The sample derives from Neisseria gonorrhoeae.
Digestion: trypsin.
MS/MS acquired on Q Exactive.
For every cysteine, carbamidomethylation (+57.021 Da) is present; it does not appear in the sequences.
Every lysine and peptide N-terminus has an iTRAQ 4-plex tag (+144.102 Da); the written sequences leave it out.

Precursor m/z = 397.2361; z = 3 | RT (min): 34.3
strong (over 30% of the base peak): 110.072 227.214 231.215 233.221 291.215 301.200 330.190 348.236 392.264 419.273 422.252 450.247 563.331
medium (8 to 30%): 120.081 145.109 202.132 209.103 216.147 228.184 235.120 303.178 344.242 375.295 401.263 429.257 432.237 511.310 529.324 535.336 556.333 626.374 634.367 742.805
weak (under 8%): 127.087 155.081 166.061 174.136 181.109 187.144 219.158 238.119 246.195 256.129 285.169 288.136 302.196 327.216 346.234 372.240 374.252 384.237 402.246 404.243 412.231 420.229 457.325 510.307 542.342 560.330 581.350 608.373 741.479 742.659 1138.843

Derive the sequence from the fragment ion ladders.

In neutral form, the 3+ precursor at m/z 397.2361 has a mass of 1188.686 Da.

y series, read from the C-terminus, beginning at water plus a proton (19.018):
y1 291.215: +272.197 = K(+144.10)
y2 348.236: +57.021 = G
y3 419.273: +71.037 = A
y4 556.333: +137.060 = H
Step from the final y ion to the whole peptide (MH+): 633.36 = an unread stretch

The b-ion series, read from the N-terminus, with a start of 1.007 (one proton):
b1 216.147: +215.140 = A with the terminal +144.10
b2 303.178: +87.031 = S
b3 450.247: +147.069 = F
b4 563.331: +113.084 = L/I
b5 634.367: +71.036 = A

ASFLAHAGK is the matched peptide, and its calculated mass is 1188.686 Da. The ladders do not distinguish L from I.

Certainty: firm, 99%
Peaks accounted for:
- 291.22: y1
- 348.24: y2
- 419.27: y3
- 556.33: y4
- 216.15: b1
- 303.18: b2
- 450.25: b3
- 563.33: b4
- 634.37: b5
- 401.26: y3-H2O
- 402.25: y3-NH3
- 285.17: b2-H2O
- 432.24: b3-H2O
- 422.25: a3
- 535.34: a4
- 181.11: int(AH-CO)
- 209.10: int(AH)
- 110.07: immonium H
- 120.08: immonium F
- 145.11: intact tag